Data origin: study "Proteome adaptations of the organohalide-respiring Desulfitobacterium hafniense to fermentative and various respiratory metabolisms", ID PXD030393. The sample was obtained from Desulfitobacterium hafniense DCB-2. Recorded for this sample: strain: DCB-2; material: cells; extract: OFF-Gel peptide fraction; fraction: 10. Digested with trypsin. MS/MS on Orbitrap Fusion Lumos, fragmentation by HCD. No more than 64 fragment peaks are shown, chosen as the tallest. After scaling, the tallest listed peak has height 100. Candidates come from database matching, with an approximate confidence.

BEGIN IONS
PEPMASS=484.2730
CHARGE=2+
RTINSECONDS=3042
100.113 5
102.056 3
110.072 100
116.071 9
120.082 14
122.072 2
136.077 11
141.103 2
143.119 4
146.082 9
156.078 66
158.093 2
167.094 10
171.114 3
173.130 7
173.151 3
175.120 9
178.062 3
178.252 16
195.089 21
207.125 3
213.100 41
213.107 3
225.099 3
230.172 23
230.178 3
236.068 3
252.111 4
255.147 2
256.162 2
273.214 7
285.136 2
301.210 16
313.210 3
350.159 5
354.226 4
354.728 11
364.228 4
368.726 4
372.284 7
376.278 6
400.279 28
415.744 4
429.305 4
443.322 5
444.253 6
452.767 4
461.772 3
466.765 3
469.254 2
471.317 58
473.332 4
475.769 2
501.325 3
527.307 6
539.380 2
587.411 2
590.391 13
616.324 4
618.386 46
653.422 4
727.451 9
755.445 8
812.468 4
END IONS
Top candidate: [TMT6plex]-AVAFHGH, 95%
Modifications: a TMT 6/10/11-plex tag on the N-terminus
Elemental formula: C42[13C]4H67N12[15N]O10
Monoisotopic mass: 966.5238 Da
Matched intensity: 71%
Cleavages seen: 6 of 6
Species: Desulfitobacterium hafniense
Neutral mass: 966.531 Da
What each peak is:
110.072 → imm. H
120.082 → imm. F
143.119 → VA-CO internal
156.078 → y1
171.114 → VA internal
195.089 → y2-H2O
213.100 → y2
230.172 → tag ion
273.214 → a1
285.136 → FH internal
301.210 → b1
350.159 → y3
372.284 → a2
400.279 → b2
443.322 → a3
471.317 → b3
590.391 → a4
618.386 → b4
727.451 → a5
755.445 → b5
812.468 → b6